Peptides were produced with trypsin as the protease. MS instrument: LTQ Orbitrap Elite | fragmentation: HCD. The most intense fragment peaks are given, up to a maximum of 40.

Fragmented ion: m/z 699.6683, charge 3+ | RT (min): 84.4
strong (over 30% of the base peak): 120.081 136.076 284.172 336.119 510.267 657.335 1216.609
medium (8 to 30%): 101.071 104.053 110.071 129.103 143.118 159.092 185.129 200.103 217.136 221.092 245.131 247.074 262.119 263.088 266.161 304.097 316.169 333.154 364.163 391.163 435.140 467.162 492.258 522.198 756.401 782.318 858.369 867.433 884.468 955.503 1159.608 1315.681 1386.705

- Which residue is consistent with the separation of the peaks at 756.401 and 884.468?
  The gap comes to 128.067. The residue that fits is glutamine (Q), residue mass 128.059.

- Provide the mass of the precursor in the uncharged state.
  Multiplying (m/z − 1.00728) by 3 gives a neutral mass of 2095.983 Da.

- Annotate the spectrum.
  284.17 y2 +HK
510.27 y4 +PE
657.34 y5 +F
756.40 y6 +V
884.47 y7 +Q
955.50 y8 +A
1216.61 y11 +GGF
1315.68 y12 +V
221.09 b2 +YG
782.32 b7
129.10 y1-H2O
266.16 y2-H2O
492.26 y4-H2O
867.43 y7-NH3
200.10 internal-AQ
217.14 internal-ML-CO
245.13 internal-ML
262.12 internal-GGF
263.09 internal-MM
333.15 internal-GGFA
364.16 internal-PEH
101.07 immonium Q
104.05 immonium M
110.07 immonium H
120.08 immonium F
136.08 immonium Y

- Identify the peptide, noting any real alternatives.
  {"YGEMMLGVGGFAQVFPEHK": "99%"}

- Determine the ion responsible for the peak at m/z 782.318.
  The m/z 782.318 peak is b7, meaning the first 7 residues (YGEMMLG), charge 1+.

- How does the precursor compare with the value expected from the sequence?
  Theoretical m/z 699.6693; mass error -1.4 ppm.